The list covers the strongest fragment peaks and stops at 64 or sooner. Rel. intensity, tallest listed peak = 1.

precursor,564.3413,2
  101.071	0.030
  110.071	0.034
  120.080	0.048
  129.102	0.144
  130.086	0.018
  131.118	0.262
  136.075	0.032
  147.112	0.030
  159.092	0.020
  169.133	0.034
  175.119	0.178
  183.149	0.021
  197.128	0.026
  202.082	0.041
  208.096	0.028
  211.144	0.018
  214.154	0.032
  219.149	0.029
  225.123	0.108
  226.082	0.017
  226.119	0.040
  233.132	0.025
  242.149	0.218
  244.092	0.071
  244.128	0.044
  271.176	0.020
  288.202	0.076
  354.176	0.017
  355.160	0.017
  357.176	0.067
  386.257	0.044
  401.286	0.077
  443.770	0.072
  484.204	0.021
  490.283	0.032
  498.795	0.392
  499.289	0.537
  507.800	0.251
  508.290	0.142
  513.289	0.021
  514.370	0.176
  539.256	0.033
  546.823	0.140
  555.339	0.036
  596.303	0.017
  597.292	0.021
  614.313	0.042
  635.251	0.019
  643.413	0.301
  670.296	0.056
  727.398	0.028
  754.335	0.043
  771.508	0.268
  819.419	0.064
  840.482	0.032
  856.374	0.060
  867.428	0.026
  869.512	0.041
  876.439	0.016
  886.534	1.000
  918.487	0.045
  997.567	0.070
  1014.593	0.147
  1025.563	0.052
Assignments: 101.07 -> imm Q | 175.12 -> y1 | 214.15 -> a2 | 225.12 -> b2-NH3 | 242.15 -> b2 | 244.09 -> QD internal | 244.13 -> DK internal | 271.18 -> y2-NH3 | 288.20 -> y2 | 357.18 -> b3 | 386.26 -> y6++ | 401.29 -> y3 | 443.77 -> y7++ | 498.80 -> y8-H2O++ | 499.29 -> y8-NH3++ | 507.80 -> y8++ | 514.37 -> y4 | 555.34 -> parent-H2O++ | 596.30 -> b5-H2O | 597.29 -> b5-NH3 | 614.31 -> b5 | 643.41 -> y5 | 727.40 -> b6 | 771.51 -> y6 | 840.48 -> b7 | 869.51 -> y7-NH3 | 886.53 -> y7 | 997.57 -> y8-NH3 | 1014.59 -> y8
Sequences that fit:
1. IQDKELILR | 99%
Chemical formula: C50H90N14O15 | Calculated mass: 1126.6710 Da | Error: -2.6 ppm | Share of listed intensity explained: 72% | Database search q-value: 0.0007 | Cleavage: one end was not made by the enzyme

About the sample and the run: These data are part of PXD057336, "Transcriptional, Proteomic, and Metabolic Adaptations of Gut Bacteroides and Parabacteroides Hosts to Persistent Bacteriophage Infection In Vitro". Proteins were cut into peptides with trypsin. Fragmentation was carried out by HCD, with Orbitrap Exploris 480 as the instrument.